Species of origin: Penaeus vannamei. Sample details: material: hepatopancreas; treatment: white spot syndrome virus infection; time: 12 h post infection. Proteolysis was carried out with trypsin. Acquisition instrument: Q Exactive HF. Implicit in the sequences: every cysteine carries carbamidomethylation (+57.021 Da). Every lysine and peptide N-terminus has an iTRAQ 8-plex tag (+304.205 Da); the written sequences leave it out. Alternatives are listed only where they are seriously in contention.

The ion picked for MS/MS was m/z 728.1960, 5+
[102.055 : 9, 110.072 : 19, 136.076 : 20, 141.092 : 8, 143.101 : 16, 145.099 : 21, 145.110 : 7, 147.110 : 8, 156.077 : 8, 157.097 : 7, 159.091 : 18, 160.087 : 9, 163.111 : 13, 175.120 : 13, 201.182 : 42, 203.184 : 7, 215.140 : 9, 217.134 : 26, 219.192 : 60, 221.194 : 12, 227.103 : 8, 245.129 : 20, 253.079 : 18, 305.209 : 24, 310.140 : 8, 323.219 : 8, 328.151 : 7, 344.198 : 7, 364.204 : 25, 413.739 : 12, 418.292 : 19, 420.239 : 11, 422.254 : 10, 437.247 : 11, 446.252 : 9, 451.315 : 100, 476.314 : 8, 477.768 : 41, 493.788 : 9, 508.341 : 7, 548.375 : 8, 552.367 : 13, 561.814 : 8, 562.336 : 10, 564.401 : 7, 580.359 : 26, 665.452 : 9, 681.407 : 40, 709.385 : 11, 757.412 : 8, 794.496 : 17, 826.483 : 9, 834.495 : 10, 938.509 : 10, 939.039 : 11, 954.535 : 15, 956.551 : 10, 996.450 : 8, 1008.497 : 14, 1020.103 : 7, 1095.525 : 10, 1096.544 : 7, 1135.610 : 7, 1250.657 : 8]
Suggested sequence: GHLDVQPALKEDGWDTEPFVLTEK (almost certain)
Mass error: -4.6 ppm | Cleavages seen: 12 of 23 | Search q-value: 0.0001 | Precursor neutral mass: 3635.944 Da | Termini: one end was not made by the enzyme | Order taken from the database: G1-D4, P7-A8, L9-K10, E11-D12, G13-D15, T16-E17, P18-V20
Assignments:
- 451.315: y1
- 477.768: b6++
- 681.407: y3
- 580.359: y2
- 364.204: b4++
- 110.072: H immonium
- 159.091: W immonium
- 794.496: y4
- 954.535: b6
- 413.739: b5++
- 709.385: b4-H2O
- 834.495: b10++
- 956.551: b12++
- 102.055: E immonium
- 826.483: b5
- 561.814: b8++
- 757.412: b15+++
- 310.140: internal TEP-H2O
- 1250.657: b17++
- 328.151: internal TEP
- 344.198: internal PFV
- 1135.610: b15++